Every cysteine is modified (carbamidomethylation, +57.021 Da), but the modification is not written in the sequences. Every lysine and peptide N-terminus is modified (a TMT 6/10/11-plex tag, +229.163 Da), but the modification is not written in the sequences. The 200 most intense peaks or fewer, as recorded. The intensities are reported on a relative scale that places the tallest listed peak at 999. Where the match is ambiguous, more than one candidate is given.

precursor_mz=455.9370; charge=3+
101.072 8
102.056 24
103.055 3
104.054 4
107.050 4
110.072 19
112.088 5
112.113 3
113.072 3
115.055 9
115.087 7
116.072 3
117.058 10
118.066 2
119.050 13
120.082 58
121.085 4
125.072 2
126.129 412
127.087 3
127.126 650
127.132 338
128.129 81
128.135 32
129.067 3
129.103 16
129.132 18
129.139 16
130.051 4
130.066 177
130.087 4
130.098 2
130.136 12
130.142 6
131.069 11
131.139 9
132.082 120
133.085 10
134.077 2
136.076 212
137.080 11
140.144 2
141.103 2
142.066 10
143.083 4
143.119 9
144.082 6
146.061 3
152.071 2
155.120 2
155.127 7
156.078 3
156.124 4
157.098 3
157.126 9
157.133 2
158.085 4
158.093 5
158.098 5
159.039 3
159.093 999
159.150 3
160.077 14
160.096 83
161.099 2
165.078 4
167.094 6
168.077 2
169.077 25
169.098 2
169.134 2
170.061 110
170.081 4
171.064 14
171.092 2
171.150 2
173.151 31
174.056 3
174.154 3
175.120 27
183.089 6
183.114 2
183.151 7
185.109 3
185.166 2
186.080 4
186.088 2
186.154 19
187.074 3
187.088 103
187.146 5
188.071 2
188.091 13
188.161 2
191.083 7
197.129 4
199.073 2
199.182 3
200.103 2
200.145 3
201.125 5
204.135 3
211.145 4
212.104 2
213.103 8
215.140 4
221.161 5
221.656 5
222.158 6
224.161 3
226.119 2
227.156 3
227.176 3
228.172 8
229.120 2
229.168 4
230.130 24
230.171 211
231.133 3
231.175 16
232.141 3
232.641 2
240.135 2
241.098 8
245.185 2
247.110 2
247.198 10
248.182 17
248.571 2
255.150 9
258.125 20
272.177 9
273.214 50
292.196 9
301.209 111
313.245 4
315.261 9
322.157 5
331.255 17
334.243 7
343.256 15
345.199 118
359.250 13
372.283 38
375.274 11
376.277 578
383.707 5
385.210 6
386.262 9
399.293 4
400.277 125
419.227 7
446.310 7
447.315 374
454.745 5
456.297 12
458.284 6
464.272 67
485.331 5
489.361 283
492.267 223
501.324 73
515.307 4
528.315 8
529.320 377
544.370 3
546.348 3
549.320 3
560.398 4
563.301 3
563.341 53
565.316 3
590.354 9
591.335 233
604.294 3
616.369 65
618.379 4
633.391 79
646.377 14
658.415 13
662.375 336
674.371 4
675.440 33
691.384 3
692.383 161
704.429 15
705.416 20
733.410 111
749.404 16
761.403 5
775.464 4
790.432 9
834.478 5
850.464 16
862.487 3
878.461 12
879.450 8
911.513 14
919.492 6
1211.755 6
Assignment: DFVAAWAK (99%)
PTMs: only the fixed ones; Bond coverage: 7 of 7; Protein: Catalase-peroxidase (katG, Q0K815); Residues: 734-741; Species: Cupriavidus necator; Observed mass: 1364.789 Da; Order not fixed by the main ion series: none
Peak identities: 376.277: y1, 447.315: y2, 224.161: y2²⁺, 633.391: y3, 704.429: y4, 775.464: y5, 345.199: b1, 492.267: b2, 591.335: b3, 662.375: b4, 733.410: b5, 919.492: b6, 359.250: y1-NH3, 616.369: y3-NH3, 464.272: a2, 563.341: a3, 705.416: a5, 115.087: int AA-CO, 143.083: int AA, 230.130: int AW-CO, 258.125: int AW, 120.082: immonium F, 159.093: immonium W, 230.171: whole tag, 126.129: tag reporter, 127.126: tag reporter, 127.132: tag reporter, 128.129: tag reporter, 128.135: tag reporter, 129.132: tag reporter, 129.139: tag reporter, 130.136: tag reporter, 130.142: tag reporter, 131.139: tag reporter, 121.085: immonium F isotope, 160.096: immonium W isotope, 161.099: immonium W 2nd isotope, 231.133: int AW-CO isotope, 231.175: whole tag isotope

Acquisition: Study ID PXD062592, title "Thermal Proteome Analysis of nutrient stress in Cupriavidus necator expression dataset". The sample originates from Cupriavidus necator H16. The proteins were cleaved with trypsin. Spectra from Q Exactive. Where isotope peaks gave a fragment's charge, it was converted to its singly charged m/z.